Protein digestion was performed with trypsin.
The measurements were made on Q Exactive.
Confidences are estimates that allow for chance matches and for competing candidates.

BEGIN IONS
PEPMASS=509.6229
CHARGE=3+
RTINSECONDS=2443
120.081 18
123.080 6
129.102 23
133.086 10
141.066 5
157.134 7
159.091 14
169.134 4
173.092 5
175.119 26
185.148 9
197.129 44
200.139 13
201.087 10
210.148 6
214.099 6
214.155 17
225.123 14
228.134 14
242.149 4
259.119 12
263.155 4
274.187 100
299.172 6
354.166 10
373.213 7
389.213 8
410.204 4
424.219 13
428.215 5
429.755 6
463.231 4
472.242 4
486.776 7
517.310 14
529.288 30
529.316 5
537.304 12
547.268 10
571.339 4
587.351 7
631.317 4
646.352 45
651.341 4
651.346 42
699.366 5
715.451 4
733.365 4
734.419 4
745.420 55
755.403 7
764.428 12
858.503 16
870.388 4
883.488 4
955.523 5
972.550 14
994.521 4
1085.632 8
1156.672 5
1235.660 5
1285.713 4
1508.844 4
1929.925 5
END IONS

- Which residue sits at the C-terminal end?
  Arginine, i.e. R.

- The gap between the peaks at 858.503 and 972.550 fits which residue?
  The gap equals 114.047 and corresponds to asparagine (N), which has a residue mass of 114.043.

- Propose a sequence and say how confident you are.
  QLEALNIVEKDVR
Probability: 99%

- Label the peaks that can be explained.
  y1 175.12
y2 274.19
y3 389.21
y4 517.31
y5 646.35
y6 745.42
y6(2+) 373.21
y7 858.50
y7(2+) 429.76
y8 972.55
y8(2+) 486.78
y9 1085.63
y10 1156.67
y11 1285.71
b2 242.15
y8-17 955.52
b2-17 225.12
b3-17 354.17
b4-18 424.22
b5-18 537.30
b6-18 651.35
b7-18 764.43
b11-18 1235.66
a2 214.16
internal EA-28 173.09
internal LN-28 200.14
internal EA 201.09
internal LN 228.13
internal ALN 299.17
internal EALN 428.22
internal VEKD 472.24

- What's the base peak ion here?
  The ion observed at m/z 274.187 is y2. It represents the last 2 residues (VR), charge 1+.

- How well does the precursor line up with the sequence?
  Against the calculated m/z of 509.6227, the error is +0.3 ppm.